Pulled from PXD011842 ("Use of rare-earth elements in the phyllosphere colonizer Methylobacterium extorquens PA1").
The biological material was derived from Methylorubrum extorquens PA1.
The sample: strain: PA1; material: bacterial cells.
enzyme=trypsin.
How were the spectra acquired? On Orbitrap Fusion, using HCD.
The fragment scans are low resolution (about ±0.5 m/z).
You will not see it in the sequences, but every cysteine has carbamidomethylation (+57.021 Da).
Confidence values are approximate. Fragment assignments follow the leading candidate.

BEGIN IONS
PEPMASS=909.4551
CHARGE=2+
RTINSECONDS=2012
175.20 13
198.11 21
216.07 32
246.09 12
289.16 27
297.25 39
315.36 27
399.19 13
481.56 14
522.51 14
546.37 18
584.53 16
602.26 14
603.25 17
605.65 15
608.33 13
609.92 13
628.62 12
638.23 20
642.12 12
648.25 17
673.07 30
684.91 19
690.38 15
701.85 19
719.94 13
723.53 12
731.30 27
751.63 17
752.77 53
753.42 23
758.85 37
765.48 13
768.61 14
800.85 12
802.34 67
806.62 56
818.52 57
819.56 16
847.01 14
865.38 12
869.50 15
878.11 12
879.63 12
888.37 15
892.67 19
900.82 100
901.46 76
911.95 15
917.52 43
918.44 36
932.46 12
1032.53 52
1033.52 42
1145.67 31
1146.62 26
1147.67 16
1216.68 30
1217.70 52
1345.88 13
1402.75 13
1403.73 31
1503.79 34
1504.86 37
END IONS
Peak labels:
| m/z | ion |
|---|---|
| 175.20 | y1 +R |
| 289.16 | y3 +GG |
| 546.37 | y5 +KE |
| 603.25 | y6 +G |
| 731.30 | y7 +Q |
| 818.52 | y8 +S |
| 917.52 | y9 +V |
| 1032.53 | y10 +D |
| 1145.67 | y11 +L |
| 1216.68 | y12 +A |
| 1402.75 | y14 +GE |
| 701.85 | y14^2 |
| 1503.79 | y15 +T |
| 752.77 | y15^2 |
| 802.34 | y16^2 +V |
| 216.07 | b2 +NT |
| 602.26 | b6 |
| 901.46 | b9 +ALD |
| 765.48 | b15^2 |
| 198.11 | b2-H2O |
| 297.25 | b3-H2O |
| 399.19 | b4-NH3 |
| 900.82 | prec-H2O^2 |
| 819.56 | y8 isotope |
| 1033.52 | y10 isotope |
| 1146.62 | y11 isotope |
| 1504.86 | y15 isotope |
Rank 1: NTVTGEALDVSQGKEGGR 99%
Chemical formula: C73H124N24O30
Theoretical neutral mass: 1816.8915 Da
Precursor mass error: +2.3 ppm
Bond coverage: 13 of 17
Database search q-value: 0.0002
Order taken from the database: N1-T2, G5-E6, K14-E15